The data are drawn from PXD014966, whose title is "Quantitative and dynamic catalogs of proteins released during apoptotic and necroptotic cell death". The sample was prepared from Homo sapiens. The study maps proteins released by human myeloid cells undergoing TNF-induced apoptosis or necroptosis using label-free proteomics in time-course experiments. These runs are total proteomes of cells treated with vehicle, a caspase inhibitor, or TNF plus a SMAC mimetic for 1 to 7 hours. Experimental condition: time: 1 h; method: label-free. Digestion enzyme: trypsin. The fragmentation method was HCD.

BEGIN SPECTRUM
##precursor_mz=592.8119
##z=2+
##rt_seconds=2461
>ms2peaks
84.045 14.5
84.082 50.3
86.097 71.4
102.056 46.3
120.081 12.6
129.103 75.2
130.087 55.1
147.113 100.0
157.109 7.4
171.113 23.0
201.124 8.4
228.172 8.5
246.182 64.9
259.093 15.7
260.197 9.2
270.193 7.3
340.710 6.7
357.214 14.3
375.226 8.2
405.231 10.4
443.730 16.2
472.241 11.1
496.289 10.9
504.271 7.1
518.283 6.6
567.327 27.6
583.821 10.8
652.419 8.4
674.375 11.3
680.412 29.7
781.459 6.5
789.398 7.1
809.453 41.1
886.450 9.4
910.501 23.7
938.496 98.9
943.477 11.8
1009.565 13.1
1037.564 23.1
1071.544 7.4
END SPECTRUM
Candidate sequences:
1. LGAGPDGVEEIK (high, 99%)
Elemental formula: C51H85N13O19
Calculated monoisotopic mass: 1183.6085 Da
Mass error: +0.7 ppm
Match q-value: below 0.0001
Source protein: Ribosomal protein S6 kinase alpha-3 (RPS6KA3, P51812)
Observed mass: 1183.609 Da
Order taken from the database: G7-V8
Identified fragments: 84.045 -> immonium E-H2O, 84.082 -> immonium K-NH3, 86.097 -> immonium L/I, 102.056 -> immonium E, 129.103 -> y(1)-H2O, 130.087 -> y(1)-NH3, 147.113 -> y(1), 171.113 -> b(2), 260.197 -> y(2), 443.730 -> y(8)^2+, 472.241 -> y(9)^2+, 518.283 -> y(4), 674.375 -> y(6), 789.398 -> y(7), 886.450 -> y(8), 943.477 -> y(9), 1071.544 -> y(11)
Probable co-eluting peptide: RLPEAIEEVK [z=2] - 246.182 -> y(2), 270.193 -> b(2), 375.226 -> y(3), 496.289 -> b(4), 504.271 -> y(4), 567.327 -> b(5), 680.412 -> b(6), 809.453 -> b(7), 938.496 -> b(8), 1037.564 -> b(9)